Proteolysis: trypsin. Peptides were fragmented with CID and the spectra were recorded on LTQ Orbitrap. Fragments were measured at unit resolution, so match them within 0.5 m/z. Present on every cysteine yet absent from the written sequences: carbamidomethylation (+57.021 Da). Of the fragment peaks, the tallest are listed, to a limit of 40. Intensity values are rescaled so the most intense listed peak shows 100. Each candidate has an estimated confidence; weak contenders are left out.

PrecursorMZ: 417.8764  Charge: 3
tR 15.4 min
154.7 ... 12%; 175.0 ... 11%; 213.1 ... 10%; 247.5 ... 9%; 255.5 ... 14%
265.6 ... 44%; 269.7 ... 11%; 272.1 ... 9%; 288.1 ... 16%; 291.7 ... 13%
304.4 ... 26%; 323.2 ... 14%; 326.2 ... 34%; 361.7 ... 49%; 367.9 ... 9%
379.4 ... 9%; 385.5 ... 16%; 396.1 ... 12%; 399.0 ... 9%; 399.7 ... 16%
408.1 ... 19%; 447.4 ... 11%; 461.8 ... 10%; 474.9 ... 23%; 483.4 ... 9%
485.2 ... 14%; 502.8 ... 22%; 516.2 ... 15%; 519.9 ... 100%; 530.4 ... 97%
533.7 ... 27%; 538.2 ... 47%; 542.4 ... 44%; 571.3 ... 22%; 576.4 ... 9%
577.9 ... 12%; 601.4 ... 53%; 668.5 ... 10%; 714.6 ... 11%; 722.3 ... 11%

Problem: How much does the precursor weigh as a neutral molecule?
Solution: (m/z − 1.00728) × 3 = 1250.607 Da.

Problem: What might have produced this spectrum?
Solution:
1. PAMTHLAPEER (near certain, 99%)

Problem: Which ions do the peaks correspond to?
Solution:
530.4: y4
601.4: y5
361.7: b7^2+
538.2: b5
542.4: y9^2+
326.2: b6^2+
304.4: y2
474.9: b9^2+
577.9: y10^2+
722.3: b7
714.6: y6
269.7: b5^2+

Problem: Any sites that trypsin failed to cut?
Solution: Missed cleavages: none.